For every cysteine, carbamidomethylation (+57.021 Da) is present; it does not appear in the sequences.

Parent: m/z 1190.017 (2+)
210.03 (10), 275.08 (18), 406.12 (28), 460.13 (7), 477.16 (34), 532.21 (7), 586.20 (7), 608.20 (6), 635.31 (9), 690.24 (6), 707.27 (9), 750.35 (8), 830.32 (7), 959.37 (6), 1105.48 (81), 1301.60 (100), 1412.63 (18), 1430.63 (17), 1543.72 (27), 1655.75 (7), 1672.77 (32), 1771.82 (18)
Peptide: CNMAMVELEPVPEEDDMLEK (prob. 0.99)
Monoisotopic mass: 2378.0150 Da; Explained intensity: 92%; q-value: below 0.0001; Neutral mass: 2378.019 Da; Residues whose order the peaks leave open: C1-N2, P10-V11, P12-E14, D16-K20
Identified fragments:
635.31,y5
750.35,y6
1105.48,y9
1301.60,y11
1430.63,y12
1543.72,y13
1672.77,y14
1771.82,y15
275.08,b2
406.12,b3
477.16,b4
608.20,b5
707.27,b6
1412.63,y12-H2O
1655.75,y14-NH3
460.13,b4-NH3
690.24,b6-NH3

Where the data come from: Digestion protease: trypsin. These spectra were measured on Q Exactive.